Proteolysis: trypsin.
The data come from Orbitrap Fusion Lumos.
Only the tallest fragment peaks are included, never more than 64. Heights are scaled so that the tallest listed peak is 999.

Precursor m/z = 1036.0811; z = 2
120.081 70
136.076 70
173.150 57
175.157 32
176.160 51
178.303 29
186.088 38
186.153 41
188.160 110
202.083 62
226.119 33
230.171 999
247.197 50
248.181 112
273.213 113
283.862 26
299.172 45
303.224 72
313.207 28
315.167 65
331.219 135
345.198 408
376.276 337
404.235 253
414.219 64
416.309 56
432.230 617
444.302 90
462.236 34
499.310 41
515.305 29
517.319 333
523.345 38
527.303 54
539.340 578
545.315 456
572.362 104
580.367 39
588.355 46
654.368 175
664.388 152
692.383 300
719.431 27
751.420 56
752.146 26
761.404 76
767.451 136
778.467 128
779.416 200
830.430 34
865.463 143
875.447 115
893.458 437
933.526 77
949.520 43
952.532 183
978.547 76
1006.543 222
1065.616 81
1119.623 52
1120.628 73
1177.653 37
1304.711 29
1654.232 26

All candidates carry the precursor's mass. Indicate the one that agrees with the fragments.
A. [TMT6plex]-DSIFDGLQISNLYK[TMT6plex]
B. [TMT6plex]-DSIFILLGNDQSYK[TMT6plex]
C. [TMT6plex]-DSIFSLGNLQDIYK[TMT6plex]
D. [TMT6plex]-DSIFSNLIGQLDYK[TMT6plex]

Option D, [TMT6plex]-DSIFSNLIGQLDYK[TMT6plex].

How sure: 99%
Peak assignments: 120.081 imm. F; 136.076 imm. Y; 186.088 internal GQ; 202.083 internal SN; 230.171 whole tag; 299.172 internal IGQ; 315.167 internal SNL; 345.198 b1; 376.276 y1; 404.235 a2; 414.219 b2-H2O; 432.230 b2; 462.236 internal IFSN; 517.319 a3; 527.303 b3-H2O; 539.340 y2; 545.315 b3; 654.368 y3; 664.388 a4; 692.383 b4; 751.420 a5; 761.404 b5-H2O; 767.451 y4; 779.416 b5; 865.463 a6; 875.447 b6-H2O; 893.458 b6; 952.532 y6; 978.547 a7; 1006.543 b7; 1065.616 y7; 1119.623 b8; 1304.711 b10